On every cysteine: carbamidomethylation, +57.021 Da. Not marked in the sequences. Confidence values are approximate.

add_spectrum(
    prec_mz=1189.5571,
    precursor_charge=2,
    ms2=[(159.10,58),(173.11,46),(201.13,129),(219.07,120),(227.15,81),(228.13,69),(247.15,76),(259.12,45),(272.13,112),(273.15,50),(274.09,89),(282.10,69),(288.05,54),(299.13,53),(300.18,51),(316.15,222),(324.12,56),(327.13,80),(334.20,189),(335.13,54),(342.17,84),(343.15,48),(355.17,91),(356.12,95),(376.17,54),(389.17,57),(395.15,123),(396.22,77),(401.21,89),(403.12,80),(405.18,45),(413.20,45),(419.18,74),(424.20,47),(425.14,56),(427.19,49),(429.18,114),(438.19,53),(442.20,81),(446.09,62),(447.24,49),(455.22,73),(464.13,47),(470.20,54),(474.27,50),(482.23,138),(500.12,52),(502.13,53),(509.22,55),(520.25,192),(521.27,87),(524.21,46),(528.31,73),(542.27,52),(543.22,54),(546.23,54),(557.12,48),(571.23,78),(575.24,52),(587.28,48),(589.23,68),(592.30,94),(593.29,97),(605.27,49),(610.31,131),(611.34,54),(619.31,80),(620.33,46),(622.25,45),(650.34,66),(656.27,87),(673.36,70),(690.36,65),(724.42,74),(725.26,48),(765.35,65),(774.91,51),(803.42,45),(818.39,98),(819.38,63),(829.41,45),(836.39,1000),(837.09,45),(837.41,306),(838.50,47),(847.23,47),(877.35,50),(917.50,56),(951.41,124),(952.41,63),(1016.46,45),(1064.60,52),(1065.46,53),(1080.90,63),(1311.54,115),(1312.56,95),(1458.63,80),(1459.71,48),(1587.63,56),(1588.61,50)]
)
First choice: FVSLASWEFSCIDPEQSFTK
Confidence: 0.99
Matched intensity: 43% | Cleavages seen: 13 of 19 | From protein: Uncharacterized protein (Tery_1090, Q116W8) | Protein positions: 254-273 | Protein's organism: Trichodesmium erythraeum | Precursor neutral mass: 2377.100 Da | Residues the ladder does not order: F1-V2, A5-S6, S10-C11, P14-E15, F18-K20
What each peak is: imm(W) = 159.10 | a2 = 219.07 | b2 = 247.15 | b3-H2O = 316.15 | b3 = 334.20 | y3 = 395.15 | a4 = 419.18 | b4-H2O = 429.18 | b4 = 447.24 | y4-H2O = 464.13 | y4 = 482.23 | b6-H2O = 587.28 | y5-H2O = 592.30 | y5-NH3 = 593.29 | b6 = 605.27 | y5 = 610.31 | y5 isotope = 611.34 | y11++ = 656.27 | y7-H2O = 818.39 | y7 = 836.39 | y8 = 951.41 | y8 isotope = 952.41 | y9 = 1064.60 | y11 = 1311.54 | y11 isotope = 1312.56 | y12 = 1458.63 | y12 isotope = 1459.71 | y13 = 1587.63 | y13 isotope = 1588.61

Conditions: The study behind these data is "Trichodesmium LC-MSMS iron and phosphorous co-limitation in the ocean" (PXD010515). Species sampled: Trichodesmium erythraeum IMS101. The sample: strain: IMS101. Proteins were subjected to digestion with trypsin. Spectra were acquired on Orbitrap Fusion. Fragment tolerance: 0.5 m/z.